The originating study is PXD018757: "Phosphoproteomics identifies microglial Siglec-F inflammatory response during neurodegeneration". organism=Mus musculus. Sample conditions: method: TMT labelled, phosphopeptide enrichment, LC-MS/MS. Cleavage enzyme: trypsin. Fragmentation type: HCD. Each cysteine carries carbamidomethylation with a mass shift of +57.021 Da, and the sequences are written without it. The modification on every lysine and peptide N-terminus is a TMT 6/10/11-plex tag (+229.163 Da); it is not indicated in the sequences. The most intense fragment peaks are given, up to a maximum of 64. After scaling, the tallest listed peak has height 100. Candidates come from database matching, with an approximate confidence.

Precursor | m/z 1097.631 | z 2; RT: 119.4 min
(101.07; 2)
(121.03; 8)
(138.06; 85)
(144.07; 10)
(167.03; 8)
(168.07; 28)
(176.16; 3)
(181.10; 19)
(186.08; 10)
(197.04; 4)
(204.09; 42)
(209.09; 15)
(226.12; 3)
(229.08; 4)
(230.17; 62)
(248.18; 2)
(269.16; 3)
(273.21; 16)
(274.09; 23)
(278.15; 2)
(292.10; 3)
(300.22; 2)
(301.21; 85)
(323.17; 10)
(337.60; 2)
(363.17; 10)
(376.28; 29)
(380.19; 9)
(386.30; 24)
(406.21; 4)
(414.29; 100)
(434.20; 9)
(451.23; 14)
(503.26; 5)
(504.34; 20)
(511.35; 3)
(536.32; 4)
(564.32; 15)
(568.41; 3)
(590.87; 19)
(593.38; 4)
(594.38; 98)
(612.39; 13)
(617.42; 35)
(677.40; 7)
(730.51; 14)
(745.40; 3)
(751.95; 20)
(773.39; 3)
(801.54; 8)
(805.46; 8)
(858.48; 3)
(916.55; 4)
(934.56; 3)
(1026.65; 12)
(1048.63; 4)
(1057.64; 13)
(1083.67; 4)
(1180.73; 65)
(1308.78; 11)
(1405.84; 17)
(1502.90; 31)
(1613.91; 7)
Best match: ALPT[Phospho]PPGAPGPQAILQK, 0.99
PTMs: phosphorylation on T4
Molecular formula: C92[13C]8H167N22[15N]2O28P
Theoretical neutral mass: 2193.2328 Da
Matched intensity: 66%
Bonds covered: 14 of 16
Source protein: WAS/WASL-interacting protein family member 3 (Wipf3, P0C7L0)
Organism: Mus musculus
Neutral mass: 2193.247 Da
What each peak is: 376.28 -> y1+; 504.34 -> y2+; 617.42 -> y3+; 730.51 -> y4+; 801.54 -> y5+; 1026.65 -> y7+; 1083.67 -> y8+; 1180.73 -> y9+; 590.87 -> y9++; 1308.78 -> y11+; 1405.84 -> y12+; 1502.90 -> y13+; 751.95 -> y13++; 301.21 -> b1+; 414.29 -> b2+; 511.35 -> b3+; 594.38 -> b4-H3PO4+; 916.55 -> b8-H3PO4+; 273.21 -> a1+; 386.30 -> a2+; 1048.63 -> precursor-H3PO4++; 226.12 -> PQ internal; 323.17 -> PPGA internal; 380.19 -> PGPQ internal; 451.23 -> PGPQA internal; 564.32 -> PGPQAI internal; 101.07 -> Imm-Q; 230.17 -> tag ion